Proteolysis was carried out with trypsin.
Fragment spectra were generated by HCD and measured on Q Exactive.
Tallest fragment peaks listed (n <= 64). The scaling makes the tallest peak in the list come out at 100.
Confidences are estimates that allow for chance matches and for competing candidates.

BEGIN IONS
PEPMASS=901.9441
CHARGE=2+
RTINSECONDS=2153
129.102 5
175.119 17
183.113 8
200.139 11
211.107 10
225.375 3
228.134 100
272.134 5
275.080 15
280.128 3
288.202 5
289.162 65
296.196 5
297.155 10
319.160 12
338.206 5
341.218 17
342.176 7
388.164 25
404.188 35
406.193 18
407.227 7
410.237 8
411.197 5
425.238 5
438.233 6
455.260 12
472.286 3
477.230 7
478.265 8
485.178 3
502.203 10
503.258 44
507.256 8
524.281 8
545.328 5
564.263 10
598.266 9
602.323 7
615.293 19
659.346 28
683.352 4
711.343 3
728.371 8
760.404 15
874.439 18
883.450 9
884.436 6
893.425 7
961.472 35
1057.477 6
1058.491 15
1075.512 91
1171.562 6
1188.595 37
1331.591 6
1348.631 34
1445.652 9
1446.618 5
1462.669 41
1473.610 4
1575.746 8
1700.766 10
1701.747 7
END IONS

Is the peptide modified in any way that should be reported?
Yes. Present: carbamidomethylation on C5.

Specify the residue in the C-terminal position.
Arginine, symbol R.

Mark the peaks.
| m/z | ion |
|---|---|
| 175.12 | y1 +R |
| 289.16 | y2 +N |
| 404.19 | y3 +D |
| 503.26 | y4 +V |
| 602.32 | y5 +V |
| 659.35 | y6 +G |
| 874.44 | y8 +NT |
| 961.47 | y9 +S |
| 1075.51 | y10 +N |
| 1188.60 | y11 +I |
| 1348.63 | y12 +C(+57.02) |
| 1462.67 | y13 +N |
| 1575.75 | y14 +I |
| 228.13 | b2 +IN |
| 341.22 | b3 +I |
| 455.26 | b4 +N |
| 615.29 | b5 +C(+57.02) |
| 728.37 | b6 +I |
| 272.13 | y2-NH3 |
| 1058.49 | y10-NH3 |
| 1171.56 | y11-NH3 |
| 1331.59 | y12-NH3 |
| 1445.65 | y13-NH3 |
| 211.11 | b2-NH3 |
| 438.23 | b4-NH3 |
| 598.27 | b5-NH3 |
| 711.34 | b6-NH3 |
| 200.14 | a2 |
| 893.43 | precursor-NH3 2+ |
| 275.08 | int. NC(+57.02) |
| 342.18 | int. NIN |
| 388.16 | int. INC(+57.02) |

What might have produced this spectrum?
{"ININC(+57.02)INSNTGVVDNR": 0.99}